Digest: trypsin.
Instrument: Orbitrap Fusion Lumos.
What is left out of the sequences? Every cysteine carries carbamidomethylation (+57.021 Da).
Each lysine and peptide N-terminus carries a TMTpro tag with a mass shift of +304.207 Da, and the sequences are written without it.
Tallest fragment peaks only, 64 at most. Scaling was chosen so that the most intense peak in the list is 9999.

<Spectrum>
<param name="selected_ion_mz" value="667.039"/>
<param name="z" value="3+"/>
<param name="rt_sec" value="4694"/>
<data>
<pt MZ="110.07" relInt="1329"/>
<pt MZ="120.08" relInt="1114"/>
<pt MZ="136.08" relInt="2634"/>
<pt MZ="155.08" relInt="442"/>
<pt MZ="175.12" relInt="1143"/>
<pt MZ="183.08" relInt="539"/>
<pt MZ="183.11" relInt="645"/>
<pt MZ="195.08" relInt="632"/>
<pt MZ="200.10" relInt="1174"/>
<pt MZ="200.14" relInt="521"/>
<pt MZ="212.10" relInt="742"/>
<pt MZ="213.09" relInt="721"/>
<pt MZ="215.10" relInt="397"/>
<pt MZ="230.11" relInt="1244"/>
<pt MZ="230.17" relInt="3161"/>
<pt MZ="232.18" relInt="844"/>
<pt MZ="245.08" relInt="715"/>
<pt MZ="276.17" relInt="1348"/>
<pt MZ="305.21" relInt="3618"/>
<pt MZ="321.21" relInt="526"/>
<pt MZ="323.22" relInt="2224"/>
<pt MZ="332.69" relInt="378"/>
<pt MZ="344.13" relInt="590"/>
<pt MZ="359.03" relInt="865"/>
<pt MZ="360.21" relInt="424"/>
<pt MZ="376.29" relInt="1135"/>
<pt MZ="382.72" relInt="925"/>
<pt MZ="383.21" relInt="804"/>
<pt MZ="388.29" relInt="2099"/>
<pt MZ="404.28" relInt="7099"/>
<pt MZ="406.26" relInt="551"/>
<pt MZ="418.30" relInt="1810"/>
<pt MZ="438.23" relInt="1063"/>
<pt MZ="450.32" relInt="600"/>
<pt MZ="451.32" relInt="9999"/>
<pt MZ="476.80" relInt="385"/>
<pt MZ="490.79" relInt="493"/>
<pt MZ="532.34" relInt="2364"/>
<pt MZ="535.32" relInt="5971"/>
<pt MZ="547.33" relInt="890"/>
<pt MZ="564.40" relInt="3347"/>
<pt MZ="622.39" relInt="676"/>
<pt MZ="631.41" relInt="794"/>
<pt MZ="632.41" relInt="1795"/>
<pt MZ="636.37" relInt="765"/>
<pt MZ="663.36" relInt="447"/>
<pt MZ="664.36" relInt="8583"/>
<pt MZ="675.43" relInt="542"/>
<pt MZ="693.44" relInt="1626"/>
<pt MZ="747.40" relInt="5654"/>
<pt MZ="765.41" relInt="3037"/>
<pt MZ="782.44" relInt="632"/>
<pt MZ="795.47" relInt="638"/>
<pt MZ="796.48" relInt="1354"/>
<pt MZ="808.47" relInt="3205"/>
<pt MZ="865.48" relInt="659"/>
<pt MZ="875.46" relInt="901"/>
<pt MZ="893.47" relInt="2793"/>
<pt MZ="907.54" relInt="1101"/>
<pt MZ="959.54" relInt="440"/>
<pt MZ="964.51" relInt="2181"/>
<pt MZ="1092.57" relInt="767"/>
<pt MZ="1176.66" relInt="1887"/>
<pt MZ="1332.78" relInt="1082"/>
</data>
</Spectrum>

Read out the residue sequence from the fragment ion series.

The uncharged mass of the precursor at m/z 667.039 (3+) is 1998.095 Da.

Starting from water plus a proton (19.018), the y series reads from the C-terminus:
y1 451.32: +432.30 = K(+304.21)
y2 564.40: +113.08 = L/I
y3 693.44: +129.04 = E
y4 808.47: +115.03 = D
y5 907.54: +99.07 = V
From the final y ion to the full peptide (MH+): 1091.56 = a gap that this step does not resolve

b series, N-terminal residue first, counted from a proton (1.007):
b1 404.28: +403.27 = V with the terminal +304.21
b2 535.32: +131.04 = M
b3 664.36: +129.04 = E
b4 765.41: +101.05 = T
b5 893.47: +128.06 = Q
b6 964.51: +71.04 = A
b7 1092.57: +128.06 = Q

The matched peptide is VMETQAQVDELK, calculated mass 1998.095 Da. The ladders do not distinguish L from I.

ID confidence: confident, 99%
Fragment annotation: internal QA 200.10, internal TQ-H2O 212.10, internal VD 215.10, internal TQ 230.11, internal DE 245.08, whole tag 305.21, a1 376.29, b1 404.28, y1 451.32, b2 535.32, y2 564.40, a3 636.37, b3 664.36, y3-H2O 675.43, y3 693.44, b4-H2O 747.40, b4 765.41, y4 808.47, a5 865.48, b5-H2O 875.46, b5 893.47, y5 907.54, b6 964.51, b7 1092.57